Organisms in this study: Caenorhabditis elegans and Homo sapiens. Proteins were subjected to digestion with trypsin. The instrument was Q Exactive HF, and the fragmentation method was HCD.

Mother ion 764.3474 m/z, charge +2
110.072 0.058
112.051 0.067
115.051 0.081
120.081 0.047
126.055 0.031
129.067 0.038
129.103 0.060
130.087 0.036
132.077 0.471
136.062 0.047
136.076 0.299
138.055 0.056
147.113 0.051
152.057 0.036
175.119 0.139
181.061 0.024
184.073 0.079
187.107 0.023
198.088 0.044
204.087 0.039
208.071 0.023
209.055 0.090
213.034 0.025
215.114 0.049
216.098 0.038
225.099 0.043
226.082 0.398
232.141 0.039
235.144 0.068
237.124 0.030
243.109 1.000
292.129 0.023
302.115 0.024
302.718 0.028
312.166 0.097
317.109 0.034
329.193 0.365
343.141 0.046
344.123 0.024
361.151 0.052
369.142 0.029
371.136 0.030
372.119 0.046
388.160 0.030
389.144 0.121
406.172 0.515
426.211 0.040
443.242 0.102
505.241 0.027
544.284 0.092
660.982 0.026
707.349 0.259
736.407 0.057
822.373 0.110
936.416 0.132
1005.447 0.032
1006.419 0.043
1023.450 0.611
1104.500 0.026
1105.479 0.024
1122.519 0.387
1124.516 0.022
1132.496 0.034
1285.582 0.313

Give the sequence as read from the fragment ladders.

Precursor: m/z 764.3474; charge: 2+; neutral mass: 1526.680 Da.

y ladder, read from the C-terminal end, beginning with water plus a proton (19.018):
y1 175.119: +156.101 = R
y2 232.141: +57.022 = G
y3 329.193: +97.052 = P
y5 544.284: +215.091 = a gap that may be N + T, or Q + S (this step gives no order)
y6 707.349: +163.065 = Y
y7 822.373: +115.024 = D
y8 936.416: +114.043 = N
y9 1023.450: +87.034 = S
y10 1122.519: +99.069 = V
y11 1285.582: +163.063 = Y
Remainder from the last y ion to MH+: 242.11 = a gap that may be N + Q (this step gives no order)

The b ions, taken from the N-terminus, build up from a proton (1.007):
b2 243.109: +242.102 = a gap that may be N + Q (this step gives no order)
b3 406.172: +163.063 = Y
b4 505.241: +99.069 = V

Together the steps give {242.102}YVSNDY{215.091}PGR, with each open stretch written as its mass.

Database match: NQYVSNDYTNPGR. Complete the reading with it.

- NQ: calculated 242.102, observed 242.102
- TN: calculated 215.091, observed 215.091
The peptide's calculated mass is 1526.675 Da.

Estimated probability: 99%
What each peak is: [(243.11, "b2"), (1023.45, "y9"), (406.17, "b3"), (226.08, "b2-17"), (1122.52, "y10"), (329.19, "y3"), (1285.58, "y11"), (136.08, "imm Y"), (707.35, "y6"), (175.12, "y1"), (936.42, "y8"), (389.14, "b3-17"), (822.37, "y7"), (312.17, "y3-17"), (544.28, "y5"), (215.11, "a2"), (198.09, "internal-TN-18"), (225.10, "b2-18"), (1006.42, "y9-17"), (426.21, "y4-17"), (232.14, "y2"), (216.10, "internal-TN"), (317.11, "internal-SND"), (1005.45, "y9-18"), (388.16, "b3-18"), (505.24, "b4"), (1104.50, "y10-18"), (292.13, "internal-QY"), (187.11, "internal-VS")]